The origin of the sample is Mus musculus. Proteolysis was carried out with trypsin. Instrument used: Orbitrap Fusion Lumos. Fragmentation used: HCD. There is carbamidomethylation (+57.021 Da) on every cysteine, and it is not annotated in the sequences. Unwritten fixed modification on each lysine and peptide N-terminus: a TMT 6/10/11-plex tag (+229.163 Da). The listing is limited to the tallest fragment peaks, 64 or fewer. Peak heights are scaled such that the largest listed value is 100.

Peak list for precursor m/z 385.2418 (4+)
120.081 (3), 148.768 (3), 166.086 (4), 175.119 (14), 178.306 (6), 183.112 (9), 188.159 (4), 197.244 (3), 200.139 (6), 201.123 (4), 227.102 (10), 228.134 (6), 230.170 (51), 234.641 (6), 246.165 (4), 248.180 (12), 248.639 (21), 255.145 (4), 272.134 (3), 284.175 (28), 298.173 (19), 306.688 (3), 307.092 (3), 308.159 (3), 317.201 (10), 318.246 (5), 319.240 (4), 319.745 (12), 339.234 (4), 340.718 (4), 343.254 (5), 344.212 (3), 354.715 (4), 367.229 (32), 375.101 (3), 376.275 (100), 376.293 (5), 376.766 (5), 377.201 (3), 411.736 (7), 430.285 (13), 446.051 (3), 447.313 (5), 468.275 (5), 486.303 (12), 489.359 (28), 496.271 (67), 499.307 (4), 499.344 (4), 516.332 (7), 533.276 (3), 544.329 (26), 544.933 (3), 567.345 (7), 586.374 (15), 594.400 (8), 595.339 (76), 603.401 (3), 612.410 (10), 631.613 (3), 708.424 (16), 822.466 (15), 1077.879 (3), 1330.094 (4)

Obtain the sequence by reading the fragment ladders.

The precursor, m/z 385.2418 with charge state 4+, has neutral mass 1536.938 Da.

Series: y; read from: C-terminus; start: water plus a proton (19.018):
y1 376.275: +357.257 = K(+229.16)
y2 489.359: +113.084 = L/I
y3 603.401: +114.042 = N
End of the y ladder to MH+: 934.54 = a stretch of undetermined residues

b ions read from the N-terminal end; the starting point is a proton (1.007):
b1 367.229: +366.222 = H with the terminal +229.16
b2 496.271: +129.042 = E
b3 595.339: +99.068 = V
b4 708.424: +113.085 = L/I
b5 822.466: +114.042 = N

Between the cleavages of b 822.466 and y 603.401, by the precursor mass: 113.09 = L/I

The match is the peptide HEVININLK. Its calculated mass is 1536.939 Da. The ladders do not distinguish L from I.

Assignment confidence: 99%
What each peak is: 376.275 [y1], 595.339 [b3], 496.271 [b2], 230.170 [intact tag], 367.229 [b1], 489.359 [y2], 248.639 [b2^2], 298.173 [b3^2], 708.424 [b4], 822.466 [b5], 567.345 [a3], 411.736 [b5^2], 200.139 [int. IN-28], 228.134 [int. IN], 468.275 [b6^2], 339.234 [a1], 354.715 [b4^2], 603.401 [y3]